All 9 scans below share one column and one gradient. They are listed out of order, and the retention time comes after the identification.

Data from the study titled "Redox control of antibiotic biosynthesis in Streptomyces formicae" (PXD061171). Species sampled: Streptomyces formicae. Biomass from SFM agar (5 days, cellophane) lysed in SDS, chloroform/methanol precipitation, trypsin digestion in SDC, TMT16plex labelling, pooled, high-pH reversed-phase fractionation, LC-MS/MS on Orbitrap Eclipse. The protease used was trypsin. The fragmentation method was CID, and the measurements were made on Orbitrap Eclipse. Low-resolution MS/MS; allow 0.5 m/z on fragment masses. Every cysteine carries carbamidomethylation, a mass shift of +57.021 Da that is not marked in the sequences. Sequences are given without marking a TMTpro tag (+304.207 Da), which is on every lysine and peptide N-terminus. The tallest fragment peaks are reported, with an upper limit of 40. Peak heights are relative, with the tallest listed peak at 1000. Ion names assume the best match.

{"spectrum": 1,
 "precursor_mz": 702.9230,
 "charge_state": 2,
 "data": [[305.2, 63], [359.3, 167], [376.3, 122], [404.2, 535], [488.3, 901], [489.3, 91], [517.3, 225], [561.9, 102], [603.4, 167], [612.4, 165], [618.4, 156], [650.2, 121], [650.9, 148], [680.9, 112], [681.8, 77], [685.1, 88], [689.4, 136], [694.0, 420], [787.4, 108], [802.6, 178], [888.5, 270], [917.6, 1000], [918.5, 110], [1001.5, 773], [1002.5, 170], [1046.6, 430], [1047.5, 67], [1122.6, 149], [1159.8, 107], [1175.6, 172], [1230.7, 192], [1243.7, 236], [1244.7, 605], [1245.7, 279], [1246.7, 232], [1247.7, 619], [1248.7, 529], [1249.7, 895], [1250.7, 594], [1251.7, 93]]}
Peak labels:
- 359.3: y3
- 376.3: a1
- 404.2: b1
- 488.3: y4
- 517.3: b2
- 603.4: y5
- 618.4: b3
- 689.4: b4
- 694.0: prec-H2O 2+
- 787.4: y7
- 802.6: b5
- 888.5: y8
- 917.6: b6
- 918.5: b6 iso1
- 1001.5: y9
- 1002.5: y9 iso1
- 1046.6: b7
- 1047.5: b7 iso1
- 1159.8: b8
- 1230.7: b9
Candidates, best first:
- VLTALDEIAR: high
Retention time: 92.2 min

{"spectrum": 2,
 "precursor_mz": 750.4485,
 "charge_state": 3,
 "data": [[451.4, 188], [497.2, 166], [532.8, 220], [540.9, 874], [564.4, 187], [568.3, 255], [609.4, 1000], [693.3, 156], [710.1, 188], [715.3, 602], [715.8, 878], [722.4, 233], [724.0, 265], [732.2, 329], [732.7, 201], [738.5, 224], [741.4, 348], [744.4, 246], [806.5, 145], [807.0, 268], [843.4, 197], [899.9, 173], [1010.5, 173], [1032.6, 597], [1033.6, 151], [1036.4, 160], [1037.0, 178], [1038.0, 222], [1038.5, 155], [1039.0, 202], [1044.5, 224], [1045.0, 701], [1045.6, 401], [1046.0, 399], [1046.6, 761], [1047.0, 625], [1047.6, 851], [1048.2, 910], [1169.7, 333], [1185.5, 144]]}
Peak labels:
- 451.4: y1
- 540.9: b4 2+
- 564.4: y2
- 609.4: b5 2+
- 693.3: y3
- 722.4: b7 2+
- 806.5: y4
- 843.4: b9 2+
- 899.9: b10 2+
- 1032.6: y6
- 1033.6: y6 iso1
- 1169.7: y7
Candidates, best first:
- VEKDHPEIELK: high
Retention time: 61.7 min

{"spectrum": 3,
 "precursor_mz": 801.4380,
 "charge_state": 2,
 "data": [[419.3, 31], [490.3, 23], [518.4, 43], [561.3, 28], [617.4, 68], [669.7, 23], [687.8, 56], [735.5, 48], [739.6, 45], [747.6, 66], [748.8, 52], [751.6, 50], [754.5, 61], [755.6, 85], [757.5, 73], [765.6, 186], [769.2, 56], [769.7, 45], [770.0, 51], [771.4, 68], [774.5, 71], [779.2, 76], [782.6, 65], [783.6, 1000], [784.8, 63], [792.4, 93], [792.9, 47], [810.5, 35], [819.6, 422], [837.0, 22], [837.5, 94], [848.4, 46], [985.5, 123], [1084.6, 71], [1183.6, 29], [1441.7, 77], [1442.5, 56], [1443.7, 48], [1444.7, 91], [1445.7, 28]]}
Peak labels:
- 419.3: b1
- 490.3: a2
- 518.4: b2
- 561.3: y6
- 617.4: b3
- 754.5: b4
- 792.4: prec-H2O 2+
- 837.5: b5-H2O
- 848.4: y9
- 985.5: y10
- 1084.6: y11
- 1183.6: y12
Candidates, best first:
- NVVHTSVGGNSAR: high
Retention time: 37.1 min

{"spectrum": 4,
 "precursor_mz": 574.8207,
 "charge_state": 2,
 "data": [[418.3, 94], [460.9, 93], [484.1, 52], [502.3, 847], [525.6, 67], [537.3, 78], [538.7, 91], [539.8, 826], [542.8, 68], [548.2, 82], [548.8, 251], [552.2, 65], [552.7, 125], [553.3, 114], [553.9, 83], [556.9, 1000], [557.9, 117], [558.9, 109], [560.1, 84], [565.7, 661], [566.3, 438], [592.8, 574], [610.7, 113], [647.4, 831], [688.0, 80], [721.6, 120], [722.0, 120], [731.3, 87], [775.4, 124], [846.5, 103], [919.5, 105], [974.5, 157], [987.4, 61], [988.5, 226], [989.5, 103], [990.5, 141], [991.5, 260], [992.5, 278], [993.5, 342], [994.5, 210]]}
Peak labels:
- 418.3: b1
- 484.1: y4-H2O
- 502.3: y4
- 565.7: prec-H2O 2+
- 647.4: b3
- 731.3: y6
- 775.4: b4
- 846.5: b5
- 974.5: b6
Candidates, best first:
- LNDQAQR: high
Retention time: 36.1 min

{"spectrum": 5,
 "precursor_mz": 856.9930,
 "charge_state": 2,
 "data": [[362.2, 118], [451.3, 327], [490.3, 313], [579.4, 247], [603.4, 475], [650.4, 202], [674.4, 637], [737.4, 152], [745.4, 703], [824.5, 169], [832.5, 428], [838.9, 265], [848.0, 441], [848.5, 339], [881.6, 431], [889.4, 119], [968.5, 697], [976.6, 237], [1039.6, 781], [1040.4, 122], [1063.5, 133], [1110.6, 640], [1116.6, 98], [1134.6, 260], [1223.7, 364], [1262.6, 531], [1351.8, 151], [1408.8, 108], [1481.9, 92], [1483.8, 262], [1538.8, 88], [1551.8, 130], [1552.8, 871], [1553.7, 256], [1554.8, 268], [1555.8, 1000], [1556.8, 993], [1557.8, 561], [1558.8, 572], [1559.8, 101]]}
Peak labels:
- 362.2: b1
- 451.3: y1
- 490.3: b2
- 579.4: y2
- 603.4: b3
- 650.4: y3
- 674.4: b4
- 737.4: y4
- 745.4: b5
- 824.5: y5
- 832.5: b6
- 848.0: prec-H2O 2+
- 881.6: y6
- 889.4: b7
- 968.5: y7
- 976.6: b8
- 1039.6: y8
- 1040.4: y8 iso1
- 1063.5: b9
- 1110.6: y9
- 1116.6: b10-H2O
- 1134.6: b10
- 1223.7: y10
- 1262.6: b11
- 1351.8: y11
Candidates, best first:
- GQLAASGSSAQK: high
Retention time: 45.5 min

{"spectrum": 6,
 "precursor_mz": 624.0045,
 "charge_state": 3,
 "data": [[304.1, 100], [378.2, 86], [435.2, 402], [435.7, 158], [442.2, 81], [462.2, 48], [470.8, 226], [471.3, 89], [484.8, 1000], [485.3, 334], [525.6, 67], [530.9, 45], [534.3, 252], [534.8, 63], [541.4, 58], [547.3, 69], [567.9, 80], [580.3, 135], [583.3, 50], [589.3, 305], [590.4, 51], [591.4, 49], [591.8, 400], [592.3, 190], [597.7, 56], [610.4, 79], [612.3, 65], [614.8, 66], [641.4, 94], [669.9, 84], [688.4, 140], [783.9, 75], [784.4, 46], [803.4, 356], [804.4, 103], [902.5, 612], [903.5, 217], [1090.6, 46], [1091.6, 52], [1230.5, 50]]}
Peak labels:
- 304.1: y2
- 378.2: b4 2+
- 435.2: b5 2+
- 442.2: b1
- 484.8: b6 2+
- 534.3: b7 2+
- 541.4: b2
- 589.3: y5
- 590.4: y5 iso1
- 591.8: b8 2+
- 612.3: a3
- 641.4: b9 2+
- 669.9: b10 2+
- 688.4: y6
- 783.9: b12 2+
- 803.4: y7
- 804.4: y7 iso1
- 902.5: y8
- 903.5: y8 iso1
- 1230.5: y11
Candidates, best first:
- HVVDNVVDVGLDER: high
Retention time: 63.5 min

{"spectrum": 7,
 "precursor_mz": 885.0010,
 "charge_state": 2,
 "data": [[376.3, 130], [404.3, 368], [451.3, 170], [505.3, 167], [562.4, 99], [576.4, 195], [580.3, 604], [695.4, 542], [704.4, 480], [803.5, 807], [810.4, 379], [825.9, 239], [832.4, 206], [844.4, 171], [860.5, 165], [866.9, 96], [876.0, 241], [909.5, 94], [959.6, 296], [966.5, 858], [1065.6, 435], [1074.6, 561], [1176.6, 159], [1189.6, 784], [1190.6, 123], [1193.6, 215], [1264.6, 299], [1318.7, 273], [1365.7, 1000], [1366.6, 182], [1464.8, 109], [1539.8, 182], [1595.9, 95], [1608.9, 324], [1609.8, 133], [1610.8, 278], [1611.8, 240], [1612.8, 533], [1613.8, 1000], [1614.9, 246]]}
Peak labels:
- 376.3: a1
- 404.3: b1
- 451.3: y1
- 505.3: b2
- 562.4: y2-H2O
- 576.4: b3
- 580.3: y2
- 695.4: y3
- 704.4: b4
- 803.5: b5
- 810.4: y4
- 860.5: b6
- 876.0: prec-H2O 2+
- 909.5: y5
- 959.6: b7
- 966.5: y6
- 1065.6: y7
- 1074.6: b8
- 1176.6: y8-NH3
- 1189.6: b9
- 1190.6: b9 iso1
- 1193.6: y8
- 1264.6: y9
- 1318.7: b10
- 1365.7: y10
- 1366.6: y10 iso1
Candidates, best first:
- VTAQVGVDDEK: high
Retention time: 57.1 min

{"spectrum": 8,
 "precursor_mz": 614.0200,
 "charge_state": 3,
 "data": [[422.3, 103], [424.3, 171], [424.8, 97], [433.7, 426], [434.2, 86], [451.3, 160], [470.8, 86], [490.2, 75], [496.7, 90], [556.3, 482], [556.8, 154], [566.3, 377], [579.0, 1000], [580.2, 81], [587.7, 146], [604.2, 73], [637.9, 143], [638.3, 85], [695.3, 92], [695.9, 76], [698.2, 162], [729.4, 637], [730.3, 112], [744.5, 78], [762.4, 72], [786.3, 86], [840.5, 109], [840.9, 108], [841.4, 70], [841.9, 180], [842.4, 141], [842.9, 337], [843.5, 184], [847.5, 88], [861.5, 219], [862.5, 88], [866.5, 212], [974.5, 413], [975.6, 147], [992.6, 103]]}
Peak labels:
- 422.3: b6-H2O 2+
- 433.7: y4 2+
- 451.3: y1
- 490.2: y5 2+
- 556.3: b8 2+
- 566.3: y2
- 604.2: b3
- 637.9: b9 2+
- 695.3: b10 2+
- 729.4: y3
- 730.3: y3 iso1
- 744.5: b5-H2O
- 762.4: b5
- 843.5: b6-H2O
- 861.5: b6
- 862.5: b6 iso1
- 866.5: y4
- 974.5: b7
- 975.6: b7 iso1
Candidates, best first:
- LGEGTVIHYDK: high
Retention time: 62.3 min

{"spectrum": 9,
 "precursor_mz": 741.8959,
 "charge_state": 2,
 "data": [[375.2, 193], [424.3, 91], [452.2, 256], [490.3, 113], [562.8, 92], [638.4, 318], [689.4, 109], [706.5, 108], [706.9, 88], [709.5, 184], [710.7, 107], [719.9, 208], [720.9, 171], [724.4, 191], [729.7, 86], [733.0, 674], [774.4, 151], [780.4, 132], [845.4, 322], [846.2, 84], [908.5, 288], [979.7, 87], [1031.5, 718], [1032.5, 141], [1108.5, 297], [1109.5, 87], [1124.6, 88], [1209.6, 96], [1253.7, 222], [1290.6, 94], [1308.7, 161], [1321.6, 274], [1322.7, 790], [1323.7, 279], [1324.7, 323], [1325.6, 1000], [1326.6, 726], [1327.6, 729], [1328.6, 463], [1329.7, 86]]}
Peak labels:
- 375.2: y3
- 424.3: a1
- 452.2: b1
- 638.4: b3
- 709.5: b4
- 733.0: prec-H2O 2+
- 774.4: y7
- 780.4: b5
- 845.4: y8
- 846.2: y8 iso1
- 908.5: b6
- 1031.5: y10
- 1032.5: y10 iso1
- 1108.5: b8
- 1109.5: b8 iso1
- 1209.6: b9
- 1290.6: b10-H2O
- 1308.7: b10
Candidates, best first:
- FGEAAQAETVR: high
Retention time: 55.2 min